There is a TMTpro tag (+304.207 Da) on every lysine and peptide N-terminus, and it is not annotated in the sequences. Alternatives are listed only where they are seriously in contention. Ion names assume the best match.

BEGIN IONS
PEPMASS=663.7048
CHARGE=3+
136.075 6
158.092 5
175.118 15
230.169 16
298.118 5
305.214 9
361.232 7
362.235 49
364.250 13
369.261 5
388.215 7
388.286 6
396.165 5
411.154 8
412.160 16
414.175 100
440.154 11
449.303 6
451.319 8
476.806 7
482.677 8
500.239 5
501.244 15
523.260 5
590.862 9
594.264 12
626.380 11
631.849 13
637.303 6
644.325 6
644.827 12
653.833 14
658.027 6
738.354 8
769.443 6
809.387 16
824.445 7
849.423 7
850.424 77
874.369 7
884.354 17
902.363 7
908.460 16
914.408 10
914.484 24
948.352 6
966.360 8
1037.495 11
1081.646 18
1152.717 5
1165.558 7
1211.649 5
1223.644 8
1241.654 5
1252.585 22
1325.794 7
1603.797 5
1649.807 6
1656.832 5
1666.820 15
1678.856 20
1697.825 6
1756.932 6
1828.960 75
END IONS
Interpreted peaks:
imm. Y 136.08
y1-NH3 158.09
y1 175.12
whole tag 305.21
b1^2 369.26
b3^2 476.81
y4 523.26
b5^2 590.86
b6^2 626.38
y5 637.30
precursor-NH3^3 658.03
y6 738.35
b9^2 769.44
y7 809.39
y8 908.46
y9 1037.50
b4 1081.65
y10 1165.56
y11 1252.59
Rank 1: KSQEVATNANYR (99%)
Molecular formula: C73[13C]14H143N21[15N]4O27; Calculated mass: 1988.0936 Da; Precursor error: -0.5 ppm; Intensity explained: 22%; Bonds covered: 10 of 11; Source protein: Nebulin (Neb, A0A571BF58); Species: Mus musculus; Order not shown by the fragments: N10-Y11

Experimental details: Sample organism: Mus musculus. The sample: strain: C57BL/6J; genotype: wild type; mixed in run: ages 6, 15, 24 and 30 months. For digestion, trypsin was used. Instrument = Orbitrap Fusion Lumos.